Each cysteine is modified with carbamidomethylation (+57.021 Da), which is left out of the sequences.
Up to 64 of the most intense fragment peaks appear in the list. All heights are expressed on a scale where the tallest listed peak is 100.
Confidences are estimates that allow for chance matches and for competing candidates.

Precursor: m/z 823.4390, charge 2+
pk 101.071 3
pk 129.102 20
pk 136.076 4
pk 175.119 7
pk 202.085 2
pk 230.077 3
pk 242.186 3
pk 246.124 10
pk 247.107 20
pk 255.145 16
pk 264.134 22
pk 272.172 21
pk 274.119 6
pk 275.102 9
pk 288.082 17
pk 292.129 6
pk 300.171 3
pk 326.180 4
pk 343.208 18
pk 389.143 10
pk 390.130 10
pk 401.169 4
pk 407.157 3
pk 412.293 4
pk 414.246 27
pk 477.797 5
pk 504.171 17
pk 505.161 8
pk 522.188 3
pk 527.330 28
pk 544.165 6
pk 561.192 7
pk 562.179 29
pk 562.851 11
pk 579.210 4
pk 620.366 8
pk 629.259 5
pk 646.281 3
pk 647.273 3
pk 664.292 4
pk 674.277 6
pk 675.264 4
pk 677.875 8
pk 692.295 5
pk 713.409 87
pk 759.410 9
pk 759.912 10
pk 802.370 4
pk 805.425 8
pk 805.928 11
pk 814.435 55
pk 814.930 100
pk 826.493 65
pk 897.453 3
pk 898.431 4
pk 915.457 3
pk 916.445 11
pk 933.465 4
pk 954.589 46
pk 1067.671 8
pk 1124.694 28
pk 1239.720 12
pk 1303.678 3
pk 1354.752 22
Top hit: QYDDGLKIWLAAPR (very high)
Modified residues: none; Monoisotopic mass: 1644.8624 Da; Mass error: +0.6 ppm; Residues whose order the peaks leave open: none
Assigned peaks:
mz,ion
101.071,a1
136.076,immonium Y
175.119,y1
242.186,LK internal
255.145,y2-NH3
264.134,a2
272.172,y2
274.119,b2-H2O
275.102,b2-NH3
288.082,DDG internal
292.129,b2
300.171,IW internal
326.180,y3-NH3
343.208,y3
389.143,b3-H2O
390.130,b3-NH3
401.169,DDGL internal
407.157,b3
412.293,GLKI internal
414.246,y4
477.797,y8++
504.171,b4-H2O
505.161,b4-NH3
522.188,b4
527.330,y5
561.192,b5-H2O
562.179,b5-NH3
562.851,y10++
579.210,b5
620.366,y11++
664.292,a6
674.277,b6-H2O
675.264,b6-NH3
677.875,y12++
692.295,b6
713.409,y6
759.410,y13++
759.912,y13++ M+1
802.370,b7-H2O
814.435,prec-H2O++
814.930,prec-NH3++
826.493,y7
915.457,b8-H2O
916.445,b8-NH3
933.465,b8
954.589,y8
1067.671,y9
1124.694,y10
1239.720,y11
1303.678,b11
1354.752,y12

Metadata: Sample conditions: run type: standard. Dissociation method: HCD. Origin: chemical peptide synthesis.